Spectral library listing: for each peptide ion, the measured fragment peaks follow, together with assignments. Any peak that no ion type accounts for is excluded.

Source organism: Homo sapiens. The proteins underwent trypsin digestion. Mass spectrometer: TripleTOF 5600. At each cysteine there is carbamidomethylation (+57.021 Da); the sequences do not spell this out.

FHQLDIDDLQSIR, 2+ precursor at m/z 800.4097
86.096 8.52 (imm(L/I)) | 175.117 12.62 (y1) | 257.142 22.57 (a2) | 285.136 100.00 (b2) | 413.198 48.39 (b3) | 616.380 31.23 (y5) |
641.312 12.36 (b5) | 731.405 24.50 (y6) | 791.904 12.36 (precursor-NH3 2+) | 846.436 15.09 (y7) | 959.527 23.16 (y8) | 1074.534 31.08 (y9) |
1187.625 37.84 (y10) | 1298.661 16.59 (y11-NH3) | 1315.670 59.18 (y11)
How sure: confident, 99%

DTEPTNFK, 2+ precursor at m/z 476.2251
102.057 13.93 (imm(E)) | 147.113 11.17 (y1) | 189.086 29.10 (a2) | 199.069 35.03 (b2-H2O) | 217.083 25.76 (b2) | 294.178 13.93 (y2) |
303.674 7.29 (y5 2+) | 328.113 36.23 (b3-H2O) | 346.128 8.65 (b3) | 391.200 10.24 (y3-NH3) | 408.228 16.55 (y3) | 467.227 9.68 (precursor-H2O 2+) |
509.276 16.69 (y4) | 588.313 11.77 (y5-H2O) | 606.320 100.00 (y5) | 717.356 21.00 (y6-H2O) | 735.381 33.37 (y6)
How sure: confident, 99%

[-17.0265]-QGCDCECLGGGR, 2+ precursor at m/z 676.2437
133.042 5.86 (imm(C(cam))) | 262.082 7.32 (int(CE-CO)) | 289.160 8.78 (y3) | 290.076 7.32 (int(CE)) | 329.087 23.57 (b3) | 346.186 100.00 (y4) |
459.264 23.86 (y5) | 604.157 14.64 (b5) | 619.305 38.50 (y6) | 748.333 11.86 (y7) | 908.359 20.56 (y8) | 1023.387 14.64 (y9)
How sure: confident, 99%